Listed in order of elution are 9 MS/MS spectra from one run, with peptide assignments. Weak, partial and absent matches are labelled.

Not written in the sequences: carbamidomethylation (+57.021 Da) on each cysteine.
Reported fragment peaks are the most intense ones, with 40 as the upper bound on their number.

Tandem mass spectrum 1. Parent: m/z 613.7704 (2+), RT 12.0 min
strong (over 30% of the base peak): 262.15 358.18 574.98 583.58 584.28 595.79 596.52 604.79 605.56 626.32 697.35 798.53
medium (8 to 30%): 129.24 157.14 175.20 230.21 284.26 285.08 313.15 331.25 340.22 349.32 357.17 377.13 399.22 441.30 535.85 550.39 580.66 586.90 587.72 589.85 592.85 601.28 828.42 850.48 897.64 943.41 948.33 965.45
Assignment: no confident match
Observed mass: 1225.526 Da

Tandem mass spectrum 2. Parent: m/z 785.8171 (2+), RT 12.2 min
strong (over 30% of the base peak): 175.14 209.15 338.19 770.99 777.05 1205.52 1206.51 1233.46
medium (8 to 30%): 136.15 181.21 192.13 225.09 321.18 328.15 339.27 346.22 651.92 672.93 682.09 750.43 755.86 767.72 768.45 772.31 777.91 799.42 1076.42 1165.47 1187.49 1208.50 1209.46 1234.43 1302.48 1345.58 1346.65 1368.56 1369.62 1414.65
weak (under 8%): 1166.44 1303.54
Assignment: AHHSSQEMSSEYR, carrying a sodium ion in place of a proton (+21.982 Da) at an undetermined site
Conf.: 0.90
Observed mass: 1569.620 Da
Explained peaks: y1 = 175.14; y2 = 338.19; y6 = 772.31; y11^2 = 682.09; y12^2 = 750.43; b2 = 209.15; b3 = 346.22; b7 = 799.42; b11 = 1233.46; y2-NH3 = 321.18; y10-NH3 = 1208.50; y11-NH3 = 1345.58; y11-H2O^2 = 672.93; b2-NH3 = 192.13; b3-H2O = 328.15; a2 = 181.21; a10 = 1076.42; a11 = 1205.52; a12 = 1368.56; precursor-H2O^2 = 777.05; imm Y = 136.15; y10-NH3 isotope = 1209.46; b11 isotope = 1234.43; y11-NH3 isotope = 1346.65

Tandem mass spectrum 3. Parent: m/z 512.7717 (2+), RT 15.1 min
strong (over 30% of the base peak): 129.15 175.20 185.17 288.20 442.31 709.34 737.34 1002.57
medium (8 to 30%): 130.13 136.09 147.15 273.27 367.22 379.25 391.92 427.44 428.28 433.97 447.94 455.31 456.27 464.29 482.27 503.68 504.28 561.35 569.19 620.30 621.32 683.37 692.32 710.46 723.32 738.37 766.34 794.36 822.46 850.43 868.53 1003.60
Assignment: LKAEGSEIR, carrying a sodium ion in place of a proton (+21.982 Da) at an undetermined site
Conf.: 0.90
Observed mass: 1023.529 Da
Explained peaks: y1 = 175.20; y2 = 288.20; y5 = 561.35; y8^2 = 456.27; b4 = 464.29; b7 = 737.34; b8 = 850.43; y7-NH3 = 766.34; a8 = 822.46; precursor-H2O^2 = 503.68; b7 isotope = 738.37

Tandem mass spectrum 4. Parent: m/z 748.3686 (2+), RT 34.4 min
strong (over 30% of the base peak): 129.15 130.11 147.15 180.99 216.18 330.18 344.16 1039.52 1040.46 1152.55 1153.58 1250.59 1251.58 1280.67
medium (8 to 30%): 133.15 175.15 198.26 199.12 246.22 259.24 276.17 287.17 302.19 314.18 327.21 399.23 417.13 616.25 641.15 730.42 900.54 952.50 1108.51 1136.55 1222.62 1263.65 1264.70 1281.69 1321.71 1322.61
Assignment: SQQLSALQEENVK + a sodium ion in place of a proton (+21.982 Da) (site open)
Conf.: 0.90
Observed mass: 1494.723 Da
Explained peaks: y1 = 147.15; y2 = 246.22; y8 = 952.50; y9 = 1039.52; y10 = 1152.55; y11 = 1280.67; y11^2 = 641.15; b2 = 216.18; b3 = 344.16; b10 = 1136.55; b11 = 1250.59; y1-H2O = 129.15; y11-NH3 = 1263.65; b2-H2O = 198.26; b2-NH3 = 199.12; b3-NH3 = 327.21; a10 = 1108.51; a11 = 1222.62; a12 = 1321.71; y9 isotope = 1040.46; y10 isotope = 1153.58; y11-NH3 isotope = 1264.70; y11 isotope = 1281.69

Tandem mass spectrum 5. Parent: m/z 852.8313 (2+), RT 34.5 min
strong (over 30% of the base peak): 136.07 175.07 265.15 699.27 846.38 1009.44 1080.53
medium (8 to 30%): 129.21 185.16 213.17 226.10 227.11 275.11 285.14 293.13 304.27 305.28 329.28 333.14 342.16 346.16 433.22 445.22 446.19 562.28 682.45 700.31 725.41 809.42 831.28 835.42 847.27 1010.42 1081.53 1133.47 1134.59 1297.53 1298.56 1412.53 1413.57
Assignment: YEN[Deamidated]GCAYFHEEER
Conf.: 0.90
Chemical formula: C73H97N19O27S
Calculated monoisotopic mass: 1703.6522 Da
Observed mass: 1703.648 Da
Explained peaks: y1 = 175.07; y2 = 304.27; y3 = 433.22; y4 = 562.28; y5 = 699.27; y6 = 846.38; y7 = 1009.44; y8 = 1080.53; y10 = 1297.53; y11 = 1412.53; b2 = 293.13; b2-H2O = 275.11; a2 = 265.15; a7 = 831.28; y5 isotope = 700.31; y6 isotope = 847.27; y7 isotope = 1010.42; y8 isotope = 1081.53; y10 isotope = 1298.56; y11 isotope = 1413.57

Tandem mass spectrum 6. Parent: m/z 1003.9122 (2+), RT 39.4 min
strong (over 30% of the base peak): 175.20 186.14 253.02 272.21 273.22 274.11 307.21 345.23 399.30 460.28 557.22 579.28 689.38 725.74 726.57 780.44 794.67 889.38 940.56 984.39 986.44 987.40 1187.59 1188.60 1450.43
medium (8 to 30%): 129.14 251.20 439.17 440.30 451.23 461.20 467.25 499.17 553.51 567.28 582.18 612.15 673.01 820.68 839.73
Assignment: unknown
Observed mass: 2005.810 Da

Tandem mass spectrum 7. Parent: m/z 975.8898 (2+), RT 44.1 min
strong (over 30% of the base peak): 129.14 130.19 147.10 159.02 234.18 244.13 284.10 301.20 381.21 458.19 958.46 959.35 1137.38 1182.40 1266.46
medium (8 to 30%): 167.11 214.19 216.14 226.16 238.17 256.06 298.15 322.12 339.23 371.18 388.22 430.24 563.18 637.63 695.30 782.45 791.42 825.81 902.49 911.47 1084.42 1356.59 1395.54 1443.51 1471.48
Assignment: WNSPAEEGSSDCEVFSK plus a sodium ion in place of a proton (+21.982 Da), site not determined
Conf.: 0.90
Observed mass: 1949.765 Da
Explained peaks: y1 = 147.10; y2 = 234.18; y3 = 381.21; y6 = 791.42; y10 = 1137.38; y11 = 1266.46; y12 = 1395.54; y14^2 = 782.45; y15^2 = 825.81; b2 = 301.20; b3 = 388.22; b9 = 958.46; b13 = 1471.48; y1-H2O = 129.14; y2-H2O = 216.14; b2-NH3 = 284.10; b3-NH3 = 371.18; a13 = 1443.51

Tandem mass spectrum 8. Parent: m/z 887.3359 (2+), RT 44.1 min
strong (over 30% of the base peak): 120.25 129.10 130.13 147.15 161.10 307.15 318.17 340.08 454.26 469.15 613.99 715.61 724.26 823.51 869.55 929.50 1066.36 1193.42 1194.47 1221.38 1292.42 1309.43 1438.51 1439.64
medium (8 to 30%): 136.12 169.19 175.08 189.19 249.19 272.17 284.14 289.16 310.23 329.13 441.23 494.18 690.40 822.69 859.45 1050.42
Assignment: TSFEDGSGECEVFCK and a sodium ion in place of a proton (+21.982 Da), position not fixed by the fragments
Conf.: 0.90
Observed mass: 1772.657 Da
Explained peaks: y1 = 147.15; y2 = 307.15; y3 = 454.26; y8 = 1050.42; y10 = 1194.47; y11 = 1309.43; y12 = 1438.51; b2 = 189.19; b7 = 724.26; b11 = 1221.38; y1-H2O = 129.10; y2-H2O = 289.16; b3-H2O = 318.17; a2 = 161.10; imm F = 120.25; y12 isotope = 1439.64

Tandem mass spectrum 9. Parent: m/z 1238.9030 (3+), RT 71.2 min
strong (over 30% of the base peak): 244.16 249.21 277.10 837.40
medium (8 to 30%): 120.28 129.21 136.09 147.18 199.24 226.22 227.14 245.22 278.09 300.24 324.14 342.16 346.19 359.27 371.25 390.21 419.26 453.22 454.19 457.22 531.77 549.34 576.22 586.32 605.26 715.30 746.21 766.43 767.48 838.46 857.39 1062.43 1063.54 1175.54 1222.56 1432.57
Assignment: VLQAHGCAPQLYCTFNN[Deamidated]GLCYEFIQGEALDPK
Conf.: 0.75
Not ruled out: VLQAHGCAPQLYCTFN[Deamidated]NGLCYEFIQGEALDPK (prob. 0.15)
The doubt is over which residue is modified.
Observed mass: 3713.687 Da
Explained peaks, taking the likeliest candidate: y1 = 147.18; y2 = 244.16; y3 = 359.27; y8 = 857.39; b5 = 549.34; b7 = 766.43; b8 = 837.40; b8^2 = 419.26; b10 = 1062.43; b10^2 = 531.77; b11 = 1175.54; y1-H2O = 129.21; y2-H2O = 226.22; y3-NH3 = 342.16; b3-NH3 = 324.14; imm F = 120.28; imm Y = 136.09; b8 isotope = 838.46; b10 isotope = 1063.54

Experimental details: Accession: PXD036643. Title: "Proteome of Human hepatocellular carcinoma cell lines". Species: Homo sapiens. Conditions of this sample: run type: fraction series; strain: HCCLM3; material: cultured cells; health: hepatocellular carcinoma; medium: DMEM with 10% fetal bovine serum; extract: whole-cell lysate tryptic peptides, high-pH reversed-phase fractionated; fraction: 1. Proteins were proteolysed with trypsin. Data were collected with HCD fragmentation on Q Exactive HF. Low-resolution MS/MS; allow 0.5 m/z on fragment masses.